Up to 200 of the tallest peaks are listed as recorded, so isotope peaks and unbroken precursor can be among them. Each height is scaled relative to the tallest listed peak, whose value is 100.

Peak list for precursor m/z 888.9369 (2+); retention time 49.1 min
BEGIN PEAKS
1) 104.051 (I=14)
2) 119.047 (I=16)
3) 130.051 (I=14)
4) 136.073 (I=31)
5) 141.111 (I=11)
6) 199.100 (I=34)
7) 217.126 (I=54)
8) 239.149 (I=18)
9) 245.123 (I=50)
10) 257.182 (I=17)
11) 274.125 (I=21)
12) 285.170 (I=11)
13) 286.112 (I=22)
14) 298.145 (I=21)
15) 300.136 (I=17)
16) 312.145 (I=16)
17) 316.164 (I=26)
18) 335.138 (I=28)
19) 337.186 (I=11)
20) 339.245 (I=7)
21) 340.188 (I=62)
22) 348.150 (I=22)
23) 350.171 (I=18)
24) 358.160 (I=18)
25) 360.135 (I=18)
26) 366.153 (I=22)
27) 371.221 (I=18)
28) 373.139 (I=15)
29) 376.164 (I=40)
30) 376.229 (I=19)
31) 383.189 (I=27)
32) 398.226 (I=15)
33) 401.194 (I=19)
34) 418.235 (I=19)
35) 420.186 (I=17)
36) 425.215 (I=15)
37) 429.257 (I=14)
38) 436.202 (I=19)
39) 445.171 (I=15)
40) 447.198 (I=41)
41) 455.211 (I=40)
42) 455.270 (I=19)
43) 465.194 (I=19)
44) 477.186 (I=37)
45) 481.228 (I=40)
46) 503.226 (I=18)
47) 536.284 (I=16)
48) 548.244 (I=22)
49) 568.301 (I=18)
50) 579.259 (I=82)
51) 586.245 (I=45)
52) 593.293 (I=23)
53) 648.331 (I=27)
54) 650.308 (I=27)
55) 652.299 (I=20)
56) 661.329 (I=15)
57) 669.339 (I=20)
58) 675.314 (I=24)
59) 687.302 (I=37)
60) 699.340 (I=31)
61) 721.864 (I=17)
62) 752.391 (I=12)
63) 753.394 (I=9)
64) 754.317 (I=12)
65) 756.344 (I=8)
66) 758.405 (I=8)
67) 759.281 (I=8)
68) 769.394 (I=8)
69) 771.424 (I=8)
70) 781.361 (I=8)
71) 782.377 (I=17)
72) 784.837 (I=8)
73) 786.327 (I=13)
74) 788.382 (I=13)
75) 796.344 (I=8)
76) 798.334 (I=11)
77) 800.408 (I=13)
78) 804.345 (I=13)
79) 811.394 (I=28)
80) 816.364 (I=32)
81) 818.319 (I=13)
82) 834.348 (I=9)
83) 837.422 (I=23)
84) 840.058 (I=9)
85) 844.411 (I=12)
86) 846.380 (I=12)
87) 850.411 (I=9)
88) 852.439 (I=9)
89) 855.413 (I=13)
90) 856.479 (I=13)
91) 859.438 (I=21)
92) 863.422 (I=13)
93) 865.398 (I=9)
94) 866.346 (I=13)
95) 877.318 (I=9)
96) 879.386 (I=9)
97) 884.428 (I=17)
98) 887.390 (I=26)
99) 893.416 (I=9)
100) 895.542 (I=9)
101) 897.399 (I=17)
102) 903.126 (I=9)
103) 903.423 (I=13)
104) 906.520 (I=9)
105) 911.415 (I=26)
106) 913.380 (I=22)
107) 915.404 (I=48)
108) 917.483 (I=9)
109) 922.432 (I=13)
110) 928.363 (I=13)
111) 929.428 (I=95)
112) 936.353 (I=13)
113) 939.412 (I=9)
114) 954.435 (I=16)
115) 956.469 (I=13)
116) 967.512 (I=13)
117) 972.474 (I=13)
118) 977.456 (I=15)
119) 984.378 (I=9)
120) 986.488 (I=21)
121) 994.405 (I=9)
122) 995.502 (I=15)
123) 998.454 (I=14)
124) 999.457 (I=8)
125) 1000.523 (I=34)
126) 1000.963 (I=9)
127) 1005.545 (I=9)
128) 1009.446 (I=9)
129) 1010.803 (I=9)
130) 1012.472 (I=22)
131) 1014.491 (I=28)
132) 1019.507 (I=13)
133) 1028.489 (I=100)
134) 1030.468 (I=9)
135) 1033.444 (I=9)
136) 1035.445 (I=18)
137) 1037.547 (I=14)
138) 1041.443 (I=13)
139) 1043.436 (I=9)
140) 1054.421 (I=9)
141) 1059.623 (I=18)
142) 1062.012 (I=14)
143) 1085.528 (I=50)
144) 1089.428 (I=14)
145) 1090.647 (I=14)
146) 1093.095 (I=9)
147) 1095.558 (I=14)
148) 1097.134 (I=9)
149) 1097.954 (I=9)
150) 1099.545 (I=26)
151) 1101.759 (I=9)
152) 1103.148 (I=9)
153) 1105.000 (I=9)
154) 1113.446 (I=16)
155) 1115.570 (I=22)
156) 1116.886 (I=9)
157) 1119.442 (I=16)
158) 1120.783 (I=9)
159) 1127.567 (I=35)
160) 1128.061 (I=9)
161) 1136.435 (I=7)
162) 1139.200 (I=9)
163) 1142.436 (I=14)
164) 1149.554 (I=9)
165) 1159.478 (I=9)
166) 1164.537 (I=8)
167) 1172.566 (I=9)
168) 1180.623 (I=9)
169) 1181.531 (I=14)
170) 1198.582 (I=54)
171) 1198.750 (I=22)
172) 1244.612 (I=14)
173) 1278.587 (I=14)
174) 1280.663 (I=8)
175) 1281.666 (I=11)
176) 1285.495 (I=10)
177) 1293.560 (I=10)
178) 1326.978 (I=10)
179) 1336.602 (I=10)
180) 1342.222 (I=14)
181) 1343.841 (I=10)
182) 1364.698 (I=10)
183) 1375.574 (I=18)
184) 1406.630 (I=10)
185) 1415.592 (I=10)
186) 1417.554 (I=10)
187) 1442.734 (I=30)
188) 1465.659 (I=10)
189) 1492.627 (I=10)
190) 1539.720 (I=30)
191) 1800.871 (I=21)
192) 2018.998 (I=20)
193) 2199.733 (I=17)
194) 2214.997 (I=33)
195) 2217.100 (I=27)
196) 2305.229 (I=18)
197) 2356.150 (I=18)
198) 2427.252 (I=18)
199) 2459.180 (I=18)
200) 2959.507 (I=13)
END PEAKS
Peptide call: IPELDMTEVVAPFMAN
Reliability: confident
Molecular formula: C79H125N17O25S2 | Theoretical neutral mass: 1775.8474 Da | Intensity explained: 23% | Bond coverage: 9 of 15 | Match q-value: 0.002 | From protein: Prosaposin (PSAP, P07602) | Location: 159-174 | Organism: Homo sapiens | Observed mass: 1775.859 Da | Order not fixed by the main ion series: I1-E3, L4-D5, P12-F13, M14-N16
Matched peaks: 1028.489 b9, 929.428 b8, 579.259 y5, 340.188 b3, 1198.582 b11, 376.164 internal PFM, 455.211 internal PELD, 687.302 internal PELDMT, 1127.567 b10, 699.340 b6, 1442.734 b13, 335.138 y3, 650.308 y6, 911.415 b8-H2O, 316.164 internal APF, 465.194 y4-NH3, 568.301 b5, 358.160 internal ELD, 782.377 b7-H2O, 977.456 y9, 104.051 M immonium, 800.408 b7, 1180.623 b11-H2O

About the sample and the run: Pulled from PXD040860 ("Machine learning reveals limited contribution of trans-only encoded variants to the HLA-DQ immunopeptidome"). The biological source of the sample is Homo sapiens. Conditions of this sample: run type: fraction series; strain: IHW09093; material: HLA-homozygous B lymphoblastoid cells; medium: RPMI with 15% fetal bovine serum and sodium pyruvate; extract: HLA-DQ-bound peptides (SPVL3 antibody affinity eluate); fraction: RP-HPLC fraction 27. No enzymatic digestion preceded the measurement of these peptides. The measurements were made on TripleTOF 5600.